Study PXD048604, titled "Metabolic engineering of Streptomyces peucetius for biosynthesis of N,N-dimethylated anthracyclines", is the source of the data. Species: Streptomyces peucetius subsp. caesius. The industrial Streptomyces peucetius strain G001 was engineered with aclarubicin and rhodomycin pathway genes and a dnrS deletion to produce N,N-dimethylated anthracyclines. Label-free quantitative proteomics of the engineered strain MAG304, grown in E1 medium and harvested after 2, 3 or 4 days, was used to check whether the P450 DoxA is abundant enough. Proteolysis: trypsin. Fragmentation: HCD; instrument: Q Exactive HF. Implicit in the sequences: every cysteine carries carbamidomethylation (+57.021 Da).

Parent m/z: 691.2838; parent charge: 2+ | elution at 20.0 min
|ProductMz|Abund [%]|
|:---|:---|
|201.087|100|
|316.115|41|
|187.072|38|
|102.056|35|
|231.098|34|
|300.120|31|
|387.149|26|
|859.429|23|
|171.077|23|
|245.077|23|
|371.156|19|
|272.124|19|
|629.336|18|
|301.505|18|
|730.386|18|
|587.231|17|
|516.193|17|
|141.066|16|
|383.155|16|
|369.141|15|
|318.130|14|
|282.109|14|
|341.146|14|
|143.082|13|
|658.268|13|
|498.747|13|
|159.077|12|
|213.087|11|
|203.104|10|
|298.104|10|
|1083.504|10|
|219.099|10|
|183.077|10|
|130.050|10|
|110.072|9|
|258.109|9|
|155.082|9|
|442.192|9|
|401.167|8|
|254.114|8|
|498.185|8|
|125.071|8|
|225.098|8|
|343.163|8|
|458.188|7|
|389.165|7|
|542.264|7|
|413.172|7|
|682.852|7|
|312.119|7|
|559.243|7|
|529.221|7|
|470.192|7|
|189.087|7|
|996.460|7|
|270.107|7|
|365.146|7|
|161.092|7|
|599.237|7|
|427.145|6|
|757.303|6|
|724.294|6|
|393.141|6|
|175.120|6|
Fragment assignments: y2 (219.099); y7 (724.294); b2 (187.072); b3 (316.115); b4 (387.149); b5 (516.193); b6 (587.231); b7 (658.268); y2-H2O (201.087); y4-H2O (389.165); b3-H2O (298.104); b4-H2O (369.141); b5-H2O (498.185); a2 (159.077); AEA-H2O internal (254.114); AEA internal (272.124); STE-H2O internal (300.120); STE internal (318.130); AEAA internal (343.163); EAEA internal (401.167); immonium E (102.056)
Putative peptide: ADEAEAASTESTEA
Estimated confidence: secure, 99%
Alternatives: none
Elemental formula: C53H84N14O29
Calculated monoisotopic mass: 1380.5529 Da
Precursor mass error: +0.1 ppm
Share of listed intensity explained: 48%
Precursor neutral mass: 1380.553 Da